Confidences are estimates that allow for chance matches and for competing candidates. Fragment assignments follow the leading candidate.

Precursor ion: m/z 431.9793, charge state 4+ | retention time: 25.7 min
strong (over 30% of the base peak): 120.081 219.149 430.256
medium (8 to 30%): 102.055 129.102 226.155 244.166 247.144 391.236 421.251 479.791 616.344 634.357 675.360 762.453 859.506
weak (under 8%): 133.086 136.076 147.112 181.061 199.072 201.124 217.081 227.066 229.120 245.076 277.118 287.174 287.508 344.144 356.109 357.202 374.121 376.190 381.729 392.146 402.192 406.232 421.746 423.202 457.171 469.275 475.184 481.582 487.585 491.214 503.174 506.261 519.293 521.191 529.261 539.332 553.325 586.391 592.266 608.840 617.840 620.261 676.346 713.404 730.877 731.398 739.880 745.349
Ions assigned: y1 147.112; y2 244.166; y3 391.236; y4 506.261; y5 634.357; y6 762.453; y6^2 381.729; y7 859.506; y7^2 430.256; y7^3 287.174; y8^2 479.791; y9^2 553.325; y10^2 617.840; y11^2 675.360; y12^2 739.880; b2 247.144; b3 376.190; b4 491.214; b5 620.261; y1-H2O 129.102; y2-H2O 226.155; y5-H2O 616.344; y7-H2O^2 421.251; y7-NH3^2 421.746; y10-H2O^2 608.840; y12-H2O^2 730.877; a2 219.149; a5 592.266; int VE-CO 201.124; int ED-CO 217.081; int ED-H2O 227.066; int VE 229.120; int ED 245.076; int EF 277.118; int VED 344.144; int EDE-H2O 356.109; int EDE 374.121; int DEF 392.146; int PKKD 469.275; int KKDF 519.293; int EDEF 521.191; int PKKDFP 713.404; immonium E 102.055; immonium F 120.081; y7^3 isotope 287.508
Candidate: FVEDEFVPKKDFPK
Confidence: confident, 99%
Other contenders: none in contention
Mods: none
Theoretical neutral mass: 1723.8821 Da
Precursor mass error: +3.5 ppm
From protein: Large ribosomal subunit protein bL19 (rplS, F0RFA7)
Taxon: Cellulophaga lytica
Observed mass: 1723.888 Da

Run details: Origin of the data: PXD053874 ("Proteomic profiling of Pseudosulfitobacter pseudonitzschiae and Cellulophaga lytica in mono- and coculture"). The study covers Cellulophaga lytica and Pseudosulfitobacter pseudonitzschiae. Recorded for this sample: material: cells from agar colonies; medium: RMAR agar (1.2% agar). Protease used: trypsin. These are HCD spectra acquired on Orbitrap Exploris 480.